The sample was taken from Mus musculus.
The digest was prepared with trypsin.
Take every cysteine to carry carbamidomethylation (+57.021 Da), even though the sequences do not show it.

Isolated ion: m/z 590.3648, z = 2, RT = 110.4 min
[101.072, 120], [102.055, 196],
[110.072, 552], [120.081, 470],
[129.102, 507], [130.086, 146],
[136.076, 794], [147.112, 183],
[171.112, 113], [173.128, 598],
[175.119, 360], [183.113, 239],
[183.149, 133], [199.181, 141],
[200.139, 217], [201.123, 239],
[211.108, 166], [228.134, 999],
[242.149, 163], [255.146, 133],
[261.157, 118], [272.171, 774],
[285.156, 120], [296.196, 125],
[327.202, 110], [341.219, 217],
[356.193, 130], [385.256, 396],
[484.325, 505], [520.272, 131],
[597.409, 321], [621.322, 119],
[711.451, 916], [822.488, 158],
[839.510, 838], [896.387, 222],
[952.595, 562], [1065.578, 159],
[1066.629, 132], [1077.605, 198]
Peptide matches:
- LNLQNLVIPR [high]
Modified residues: none
Elemental formula: C53H94N16O14
Theoretical neutral mass: 1178.7135 Da
Precursor mass error: +1.3 ppm
Bond coverage: 9 of 9
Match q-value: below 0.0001
Source protein: Cytokine receptor common subunit gamma (Il2rg, P34902)
Residues: 146-155
Organism: Mus musculus
Assignments:
[101.072, 120] "Q immonium", [102.055, 196] "?",
[110.072, 552] "?", [120.081, 470] "?",
[129.102, 507] "?", [130.086, 146] "?",
[136.076, 794] "?", [147.112, 183] "?",
[171.112, 113] "?", [173.128, 598] "?",
[175.119, 360] "y1", [183.113, 239] "?",
[183.149, 133] "?", [199.181, 141] "?",
[200.139, 217] "a2", [201.123, 239] "?",
[211.108, 166] "b2-NH3", [228.134, 999] "b2",
[242.149, 163] "internal-LQ", [255.146, 133] "y2-NH3",
[261.157, 118] "?", [272.171, 774] "y2",
[285.156, 120] "?", [296.196, 125] "?",
[327.202, 110] "internal-NLV", [341.219, 217] "b3",
[356.193, 130] "internal-NLQ", [385.256, 396] "y3",
[484.325, 505] "y4", [520.272, 131] "?",
[597.409, 321] "y5", [621.322, 119] "?",
[711.451, 916] "y6", [822.488, 158] "y7-NH3",
[839.510, 838] "y7", [896.387, 222] "?",
[952.595, 562] "y8", [1065.578, 159] "?",
[1066.629, 132] "y9", [1077.605, 198] "?"